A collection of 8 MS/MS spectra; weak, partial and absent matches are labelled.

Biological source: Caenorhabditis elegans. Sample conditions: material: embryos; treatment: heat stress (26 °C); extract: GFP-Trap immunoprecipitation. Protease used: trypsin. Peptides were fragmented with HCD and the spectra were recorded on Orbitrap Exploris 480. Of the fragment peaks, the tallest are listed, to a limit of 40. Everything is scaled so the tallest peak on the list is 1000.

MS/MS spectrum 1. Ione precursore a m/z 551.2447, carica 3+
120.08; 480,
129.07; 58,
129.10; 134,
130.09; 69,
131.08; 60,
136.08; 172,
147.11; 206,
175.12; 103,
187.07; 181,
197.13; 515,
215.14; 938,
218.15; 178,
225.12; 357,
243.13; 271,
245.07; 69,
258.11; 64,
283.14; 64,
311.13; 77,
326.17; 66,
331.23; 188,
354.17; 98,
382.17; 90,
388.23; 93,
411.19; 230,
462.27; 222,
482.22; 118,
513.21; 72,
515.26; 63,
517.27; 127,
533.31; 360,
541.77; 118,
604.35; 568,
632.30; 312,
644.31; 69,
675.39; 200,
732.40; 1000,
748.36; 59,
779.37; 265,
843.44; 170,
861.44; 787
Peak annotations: y1 175.12, y3 388.23, y4 517.27, y5 632.30, y6 779.37, immonium F 120.08
Plausible peptides:
* ENSANDELFDEVNR, good
Mods: none | Calculated monoisotopic mass: 1650.7122 Da | Matched intensity: 15% | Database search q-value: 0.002 | Protein: Laminin-like protein lam-2 (lam-2, Q18823) | Residues whose order the peaks leave open: E1-L8, V12-N13

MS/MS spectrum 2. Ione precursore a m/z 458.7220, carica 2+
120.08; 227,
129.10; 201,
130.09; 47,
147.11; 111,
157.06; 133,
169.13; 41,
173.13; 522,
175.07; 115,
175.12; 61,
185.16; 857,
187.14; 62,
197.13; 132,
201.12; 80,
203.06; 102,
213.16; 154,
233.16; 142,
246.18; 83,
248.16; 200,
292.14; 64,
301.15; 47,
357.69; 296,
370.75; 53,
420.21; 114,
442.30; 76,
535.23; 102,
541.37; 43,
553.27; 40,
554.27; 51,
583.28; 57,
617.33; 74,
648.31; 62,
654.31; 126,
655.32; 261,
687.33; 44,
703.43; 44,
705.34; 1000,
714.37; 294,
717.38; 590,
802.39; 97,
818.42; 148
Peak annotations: y5 617.33, y6 714.37, y6++ 357.69, b2 203.06, a2 175.07
Plausible peptides:
* SDPDRVDL, fair

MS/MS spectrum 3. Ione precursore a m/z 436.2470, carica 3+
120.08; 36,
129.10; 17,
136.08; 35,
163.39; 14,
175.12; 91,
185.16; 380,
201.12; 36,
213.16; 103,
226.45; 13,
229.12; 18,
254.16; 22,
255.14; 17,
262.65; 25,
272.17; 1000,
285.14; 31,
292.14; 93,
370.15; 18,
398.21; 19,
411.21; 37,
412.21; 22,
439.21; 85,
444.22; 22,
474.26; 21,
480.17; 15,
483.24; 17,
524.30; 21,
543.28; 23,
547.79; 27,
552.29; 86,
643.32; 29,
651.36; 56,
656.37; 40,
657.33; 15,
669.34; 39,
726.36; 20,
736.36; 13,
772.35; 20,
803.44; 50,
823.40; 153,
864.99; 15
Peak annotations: y1 175.12, y2 272.17, y4 444.22, y5 543.28, y6 656.37, y7 803.44, y10++ 547.79, b2 213.16, b6 651.36, y2-H2O 254.16, y2-NH3 255.14, a2 185.16, int HF 285.14, int PGH 292.14, int HFL 398.21, int PGHF 439.21, int PGHFL 552.29, immonium F 120.08
Plausible peptides:
* IVPGHFLVGDPR, firm
Mods: none | Calculated monoisotopic mass: 1305.7194 Da | Matched intensity: 78% | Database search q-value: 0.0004 | Protein: Splicing factor 3B subunit 3 (teg-4, O44985) | Residues whose order the peaks leave open: I1-V2, P3-H5, G9-D10

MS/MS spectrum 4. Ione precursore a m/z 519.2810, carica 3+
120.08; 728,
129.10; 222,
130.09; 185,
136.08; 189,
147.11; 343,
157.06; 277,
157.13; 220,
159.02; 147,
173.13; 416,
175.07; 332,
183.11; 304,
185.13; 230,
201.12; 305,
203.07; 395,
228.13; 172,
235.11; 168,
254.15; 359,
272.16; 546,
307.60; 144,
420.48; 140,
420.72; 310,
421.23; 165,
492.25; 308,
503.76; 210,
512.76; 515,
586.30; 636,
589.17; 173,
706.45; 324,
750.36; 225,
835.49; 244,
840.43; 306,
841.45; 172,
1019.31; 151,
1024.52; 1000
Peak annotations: y1 147.11, y7 840.43, y7++ 420.72, y9 1024.52, y9++ 512.76, y10++ 586.30, b2 201.12, b3 272.16, y1-H2O 129.10, y1-NH3 130.09, y9-H2O++ 503.76, b2-H2O 183.11, b3-H2O 254.15, a2 173.13, int AI-CO 157.13, int AI 185.13, immonium F 120.08
Plausible peptides:
* ISAIFPSPHTVMQK, good
Mods: none | Calculated monoisotopic mass: 1554.8228 Da | Matched intensity: 65% | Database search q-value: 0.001 | Protein: Exocyst complex component 5 (sec-10, Q18406) | Residues whose order the peaks leave open: I1-S2, P6-S7, P8-Q13

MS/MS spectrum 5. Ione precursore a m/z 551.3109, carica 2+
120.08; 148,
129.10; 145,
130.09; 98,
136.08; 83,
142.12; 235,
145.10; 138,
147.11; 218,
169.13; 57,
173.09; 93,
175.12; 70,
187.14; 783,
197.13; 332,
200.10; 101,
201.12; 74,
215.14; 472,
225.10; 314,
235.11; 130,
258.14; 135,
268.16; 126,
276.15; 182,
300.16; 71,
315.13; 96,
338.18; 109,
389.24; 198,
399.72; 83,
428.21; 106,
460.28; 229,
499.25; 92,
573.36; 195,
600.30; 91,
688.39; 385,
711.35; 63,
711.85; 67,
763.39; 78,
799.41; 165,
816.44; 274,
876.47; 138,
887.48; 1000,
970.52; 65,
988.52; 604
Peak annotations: y1 147.11, y2 276.15, y3 389.24, y4 460.28, y5 573.36, y6 688.39, y7 816.44, y8 887.48, y9 988.52, b2 215.14, y1-H2O 129.10, y1-NH3 130.09, y2-H2O 258.14, y7-NH3 799.41, y7-H2O++ 399.72, y9-H2O 970.52, b2-H2O 197.13, b3-H2O 268.16, a2 187.14, int TA-CO 145.10, int TA 173.09, int AQ 200.10, int AQD 315.13, int AQDI 428.21
Plausible peptides:
* ITAQDIAIEK, firm
Mods: none | Calculated monoisotopic mass: 1100.6077 Da | Matched intensity: 77% | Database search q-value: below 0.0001 | Protein: Mediator of RNA polymerase II transcription subunit 23 (sur-2, Q10669) | Residues whose order the peaks leave open: none

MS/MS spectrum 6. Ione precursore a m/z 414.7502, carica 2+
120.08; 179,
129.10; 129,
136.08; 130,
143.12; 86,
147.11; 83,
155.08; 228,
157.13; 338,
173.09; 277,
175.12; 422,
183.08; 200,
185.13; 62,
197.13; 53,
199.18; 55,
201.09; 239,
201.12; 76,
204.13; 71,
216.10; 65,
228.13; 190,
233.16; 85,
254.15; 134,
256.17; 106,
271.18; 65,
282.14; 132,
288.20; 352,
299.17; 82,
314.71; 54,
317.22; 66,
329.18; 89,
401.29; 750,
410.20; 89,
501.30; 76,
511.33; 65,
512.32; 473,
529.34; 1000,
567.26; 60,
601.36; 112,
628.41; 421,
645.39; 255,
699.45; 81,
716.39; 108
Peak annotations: y1 175.12, y2 288.20, y3 401.29, y4 529.34, y5 628.41, y5++ 314.71, y6 699.45, b2 201.09, y2-NH3 271.18, y4-H2O 511.33, y4-NH3 512.32, b2-H2O 183.08, b3-H2O 282.14, b4-H2O 410.20, a2 173.09, int VQ 228.13, int AVQ 299.17
Plausible peptides:
* EAVQLLR, firm
Mods: none | Calculated monoisotopic mass: 827.4865 Da | Matched intensity: 65% | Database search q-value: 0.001 | Protein: DiSHevelled related (dsh-2, Q18239) | Residues whose order the peaks leave open: none

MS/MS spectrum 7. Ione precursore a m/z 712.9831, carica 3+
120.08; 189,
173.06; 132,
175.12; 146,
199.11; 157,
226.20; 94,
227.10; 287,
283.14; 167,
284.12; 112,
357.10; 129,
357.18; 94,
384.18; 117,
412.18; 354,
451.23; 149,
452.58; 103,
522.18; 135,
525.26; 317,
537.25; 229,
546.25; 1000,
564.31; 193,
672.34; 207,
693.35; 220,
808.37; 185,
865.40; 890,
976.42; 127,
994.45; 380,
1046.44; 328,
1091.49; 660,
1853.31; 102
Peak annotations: y1 175.12, y3 451.23, y4 564.31, y5 693.35, y6 808.37, y7 865.40, y8 994.45, y9 1091.49, y9++ 546.25, b3 283.14, b4 412.18, b5 525.26, b6 672.34, b10 1046.44, y8-H2O 976.42, y9-H2O++ 537.25, a4 384.18, int GD 173.06, int PE-CO 199.11, int PE 227.10, int PEG 284.12, immonium F 120.08
Plausible peptides:
* PANELFGDSDPEGDEIFER, firm
Mods: none | Calculated monoisotopic mass: 2135.9284 Da | Matched intensity: 91% | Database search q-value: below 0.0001 | Protein: HTH OST-type domain-containing protein (lotr-1, A5Z2T6) | Residues whose order the peaks leave open: P1-N3, G7-D10, F17-E18

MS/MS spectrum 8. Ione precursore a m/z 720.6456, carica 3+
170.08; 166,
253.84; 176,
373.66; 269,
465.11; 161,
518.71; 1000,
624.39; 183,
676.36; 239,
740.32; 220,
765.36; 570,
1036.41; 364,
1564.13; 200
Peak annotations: y6 765.36, b8 1036.41, b8++ 518.71
Plausible peptides:
* HRDDSYFDVMEPC[+57.0215]FVDK, tentative